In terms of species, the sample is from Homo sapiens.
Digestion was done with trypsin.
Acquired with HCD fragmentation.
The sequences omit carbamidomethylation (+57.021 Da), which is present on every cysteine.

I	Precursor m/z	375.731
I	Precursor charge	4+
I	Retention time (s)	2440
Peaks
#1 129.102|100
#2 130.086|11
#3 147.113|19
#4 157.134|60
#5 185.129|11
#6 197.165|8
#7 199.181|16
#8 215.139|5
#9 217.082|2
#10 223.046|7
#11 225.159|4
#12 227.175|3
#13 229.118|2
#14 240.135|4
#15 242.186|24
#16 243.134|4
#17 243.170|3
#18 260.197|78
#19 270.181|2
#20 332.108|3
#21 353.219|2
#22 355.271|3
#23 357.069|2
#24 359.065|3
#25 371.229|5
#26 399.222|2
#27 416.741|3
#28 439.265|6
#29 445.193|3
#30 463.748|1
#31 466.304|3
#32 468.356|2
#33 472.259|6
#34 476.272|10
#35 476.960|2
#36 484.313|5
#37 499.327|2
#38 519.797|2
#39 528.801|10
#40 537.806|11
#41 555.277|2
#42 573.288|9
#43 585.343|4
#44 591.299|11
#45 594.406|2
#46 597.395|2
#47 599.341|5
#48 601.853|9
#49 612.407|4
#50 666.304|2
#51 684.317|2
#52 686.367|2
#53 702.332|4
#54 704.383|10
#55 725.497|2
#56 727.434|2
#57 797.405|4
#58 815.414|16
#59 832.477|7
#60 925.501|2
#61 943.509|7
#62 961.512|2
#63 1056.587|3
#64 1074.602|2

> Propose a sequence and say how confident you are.
- ALLKLEKLDTDLK	very high

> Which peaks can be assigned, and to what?
129.102 [y(1)-H2O]; 260.197 [y(2)]; 157.134 [a(2)]; 242.186 [y(2)-H2O]; 147.113 [y(1)]; 199.181 [LL-CO internal]; 130.086 [y(1)-NH3]; 537.806 [y(9)++]; 591.299 [y(5)]; 185.129 [b(2)]; 704.383 [y(6)]; 476.272 [y(4)]; 528.801 [y(9)-H2O++]; 573.288 [y(5)-H2O]; 601.853 [y(10)++]; 943.509 [y(8)-H2O]; 832.477 [y(7)]; 439.265 [y(11)+++]; 472.259 [y(8)-H2O++]; 371.229 [precursor-H2O++++]; 484.313 [LKLE internal]; 215.139 [LE-CO internal]; 243.134 [LE internal]; 1056.587 [y(9)-H2O]; 227.175 [LL internal]; 355.271 [LLK internal]; 445.193 [LDTD internal]; 416.741 [y(7)++]; 243.170 [y(2)-NH3]; 332.108 [DTD internal]; 499.327 [KLEK internal]; 476.960 [y(12)+++]; 1074.602 [y(9)]; 961.512 [y(8)]; 229.118 [LD internal]; 468.356 [LLKL internal]; 217.082 [DT internal]; 686.367 [y(6)-H2O]

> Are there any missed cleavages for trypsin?
2; cleavage was missed after K4 and K7.

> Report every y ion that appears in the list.
y1, y2, y4, y5, y6, y7, y8, y9, y10, y11 and y12.